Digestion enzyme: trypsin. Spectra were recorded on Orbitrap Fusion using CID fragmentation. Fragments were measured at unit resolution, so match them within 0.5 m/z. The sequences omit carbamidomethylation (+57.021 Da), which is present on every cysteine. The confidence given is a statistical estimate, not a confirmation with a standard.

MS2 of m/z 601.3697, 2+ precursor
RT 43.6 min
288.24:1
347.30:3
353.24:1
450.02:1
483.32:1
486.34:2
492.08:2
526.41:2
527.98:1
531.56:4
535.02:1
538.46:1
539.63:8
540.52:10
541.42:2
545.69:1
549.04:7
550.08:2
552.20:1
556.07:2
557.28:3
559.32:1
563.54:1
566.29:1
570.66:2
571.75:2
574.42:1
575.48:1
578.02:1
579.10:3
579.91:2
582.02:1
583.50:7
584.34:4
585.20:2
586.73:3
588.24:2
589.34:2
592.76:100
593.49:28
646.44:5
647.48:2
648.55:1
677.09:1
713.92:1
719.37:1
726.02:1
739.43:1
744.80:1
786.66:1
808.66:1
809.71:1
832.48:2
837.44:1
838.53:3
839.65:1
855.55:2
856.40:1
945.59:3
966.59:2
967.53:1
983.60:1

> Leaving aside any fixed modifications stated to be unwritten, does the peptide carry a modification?
No, none.

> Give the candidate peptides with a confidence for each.
1. QKIADSLVKLS (prob. 0.99)

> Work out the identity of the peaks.
| m/z | ion |
|---|---|
| 347.30 | y3 |
| 540.52 | b10-NH3²⁺ |
| 592.76 | prec-H2O²⁺ |
| 646.44 | y6 |
| 647.48 | y6 13C |
| 832.48 | y8 |
| 838.53 | b8-NH3 |
| 839.65 | b8-NH3 13C |
| 855.55 | b8 |
| 856.40 | b8 13C |
| 945.59 | y9 |

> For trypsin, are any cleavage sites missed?
The sequence shows 2: after K2 and K9.

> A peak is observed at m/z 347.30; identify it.
Ion y3 is the peak at m/z 347.30: the last 3 residues (KLS), charge 1+.